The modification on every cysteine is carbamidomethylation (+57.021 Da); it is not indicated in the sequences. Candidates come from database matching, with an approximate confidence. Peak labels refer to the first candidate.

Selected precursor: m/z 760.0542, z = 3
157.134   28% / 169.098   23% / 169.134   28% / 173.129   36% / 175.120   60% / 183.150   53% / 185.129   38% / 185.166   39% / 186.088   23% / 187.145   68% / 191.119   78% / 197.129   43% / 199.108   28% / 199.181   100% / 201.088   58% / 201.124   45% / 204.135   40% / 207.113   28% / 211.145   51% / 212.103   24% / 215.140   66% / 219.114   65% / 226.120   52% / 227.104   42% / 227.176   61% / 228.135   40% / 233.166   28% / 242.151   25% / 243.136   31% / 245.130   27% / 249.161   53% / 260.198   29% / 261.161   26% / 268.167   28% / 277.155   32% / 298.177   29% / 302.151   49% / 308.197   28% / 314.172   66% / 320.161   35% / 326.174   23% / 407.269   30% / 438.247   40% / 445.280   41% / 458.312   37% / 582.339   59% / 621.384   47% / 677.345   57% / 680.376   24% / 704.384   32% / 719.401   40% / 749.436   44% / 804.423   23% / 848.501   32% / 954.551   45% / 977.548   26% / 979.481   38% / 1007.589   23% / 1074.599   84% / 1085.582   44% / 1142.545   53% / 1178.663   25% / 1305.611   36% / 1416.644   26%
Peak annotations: y2 +LK at 260.198, y4 +GQ at 445.280, y5 +H at 582.339, y6 +H at 719.401, y8 +ME at 979.481, y9 +Y at 1142.545, y10 +Y at 1305.611, b2 +FA at 219.114, b3 +T at 320.161, y11-NH3 at 1416.644, b3-H2O at 302.151, a2 at 191.119, internal-LAE at 314.172
Match: FATLAELVQYYMEHHGQLK
Certainty: 0.99
PTMs: none | Precursor mass error: +6.8 ppm | Matched intensity: 23% | Cleavages seen: 9 of 18 | Precursor neutral mass: 2277.141 Da | Order not shown by the fragments: F1-A2, L4-Q9, M12-E13, G16-Q17, L18-K19

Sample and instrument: The study covers Rattus norvegicus and Cavia porcellus. Sample conditions: run type: fraction series; material: cochlea (whole tissue); health: healthy; extract: SDS-PAGE in-gel trypsin digest; fraction: gel slice 4. The digesting enzyme was trypsin. Instrument used: Q Exactive. Fragmentation used: HCD.